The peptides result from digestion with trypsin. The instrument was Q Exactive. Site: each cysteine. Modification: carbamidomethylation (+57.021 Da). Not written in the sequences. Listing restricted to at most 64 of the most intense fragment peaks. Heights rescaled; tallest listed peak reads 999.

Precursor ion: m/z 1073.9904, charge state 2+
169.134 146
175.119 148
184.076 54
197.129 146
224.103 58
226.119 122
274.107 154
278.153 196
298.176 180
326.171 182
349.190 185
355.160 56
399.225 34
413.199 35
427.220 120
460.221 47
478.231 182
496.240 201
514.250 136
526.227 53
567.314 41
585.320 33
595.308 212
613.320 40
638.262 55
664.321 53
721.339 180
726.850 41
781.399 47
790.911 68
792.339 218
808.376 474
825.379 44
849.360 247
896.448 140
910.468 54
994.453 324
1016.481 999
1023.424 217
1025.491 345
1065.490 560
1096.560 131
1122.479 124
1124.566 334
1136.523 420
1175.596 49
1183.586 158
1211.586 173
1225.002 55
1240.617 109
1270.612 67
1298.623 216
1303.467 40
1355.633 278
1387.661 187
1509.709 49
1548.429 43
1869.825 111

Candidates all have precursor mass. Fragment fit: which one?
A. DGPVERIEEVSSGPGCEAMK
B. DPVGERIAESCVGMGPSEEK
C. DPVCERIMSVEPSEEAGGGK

Answer: A
A count of matched b and y ions gives 19 for A, 2 for B and 1 for C.

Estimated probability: 0.99
Explained peaks: 278.15 = y2+, 349.19 = y3+, 478.23 = y4+, 638.26 = y5+, 792.34 = y7+, 849.36 = y8+, 1023.42 = y10+, 1122.48 = y11+, 825.38 = y15++, 1016.48 = y19++, 896.45 = b8+, 1025.49 = b9+, 1124.57 = b10+, 1211.59 = b11+, 1298.62 = b12+, 1355.63 = b13+, 726.85 = b14++, 1509.71 = b15+, 1869.83 = b18+, 460.22 = y4-H2O+, 1096.56 = a10+, 1183.59 = a11+, 1065.49 = precursor-NH3++, 169.13 = PV-CO internal, 197.13 = PV internal, 326.17 = PVE internal